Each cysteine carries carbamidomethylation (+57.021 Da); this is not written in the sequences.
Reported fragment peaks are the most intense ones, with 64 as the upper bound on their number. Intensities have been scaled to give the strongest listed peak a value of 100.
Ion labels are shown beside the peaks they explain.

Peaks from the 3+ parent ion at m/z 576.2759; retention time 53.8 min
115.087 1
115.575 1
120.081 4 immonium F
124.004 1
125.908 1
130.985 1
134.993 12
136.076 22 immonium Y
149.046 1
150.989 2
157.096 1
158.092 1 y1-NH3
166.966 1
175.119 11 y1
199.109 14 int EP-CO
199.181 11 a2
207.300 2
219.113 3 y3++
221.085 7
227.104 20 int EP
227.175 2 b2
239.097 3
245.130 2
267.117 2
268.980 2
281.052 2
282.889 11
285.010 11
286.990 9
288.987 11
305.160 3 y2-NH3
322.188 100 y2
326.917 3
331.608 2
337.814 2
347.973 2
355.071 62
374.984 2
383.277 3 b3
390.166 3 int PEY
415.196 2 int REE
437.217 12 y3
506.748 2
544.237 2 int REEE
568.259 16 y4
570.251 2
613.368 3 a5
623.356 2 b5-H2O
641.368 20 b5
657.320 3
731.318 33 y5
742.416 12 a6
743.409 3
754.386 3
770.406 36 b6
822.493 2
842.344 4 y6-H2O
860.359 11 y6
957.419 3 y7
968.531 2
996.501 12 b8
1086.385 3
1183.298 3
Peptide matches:
1) LLREEEPEYMDFR [confident]
Chemical formula: C76H115N19O25S | Monoisotopic mass: 1725.8032 Da | Precursor mass error: +1.5 ppm | Organism: Homo sapiens

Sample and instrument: The sample was taken from Homo sapiens. Fragmentation: HCD.